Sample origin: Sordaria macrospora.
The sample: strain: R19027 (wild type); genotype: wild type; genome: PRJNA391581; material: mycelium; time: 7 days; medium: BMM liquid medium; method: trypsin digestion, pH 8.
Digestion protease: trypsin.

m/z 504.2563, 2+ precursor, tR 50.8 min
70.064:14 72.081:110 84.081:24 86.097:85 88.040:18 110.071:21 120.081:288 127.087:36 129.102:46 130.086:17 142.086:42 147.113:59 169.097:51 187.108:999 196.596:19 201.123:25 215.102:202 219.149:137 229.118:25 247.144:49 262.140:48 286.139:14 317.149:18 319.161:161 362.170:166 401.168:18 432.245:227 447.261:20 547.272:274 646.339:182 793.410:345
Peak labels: 147.113 is y1 | 262.140 is y2 | 319.161 is y3 | 432.245 is y4 | 547.272 is y5 | 646.339 is y6 | 793.410 is y7 | 215.102 is b2 | 362.170 is b3 | 129.102 is y1-18 | 130.086 is y1-17 | 88.040 is a1 | 187.108 is a2 | 201.123 is int. DI-28 | 219.149 is int. VF-28 | 229.118 is int. DI | 247.144 is int. VF | 286.139 is int. DIG | 401.168 is int. DIGD | 72.081 is imm(V) | 84.081 is imm(K-17) | 86.097 is imm(L/I) | 120.081 is imm(F)
Proposed peptide: DVFVDIGDK
Reliability: secure
Molecular formula: C45H70N10O16
Calculated mass: 1006.4971 Da
Error: +0.9 ppm
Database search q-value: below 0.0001
Protein: IMP-specific 5'-nucleotidase 1 (SMACR_05391, A0A8S8ZNF0)
Residues: 349-357
Precursor neutral mass: 1006.498 Da
Residues the ladder does not order: D1-V2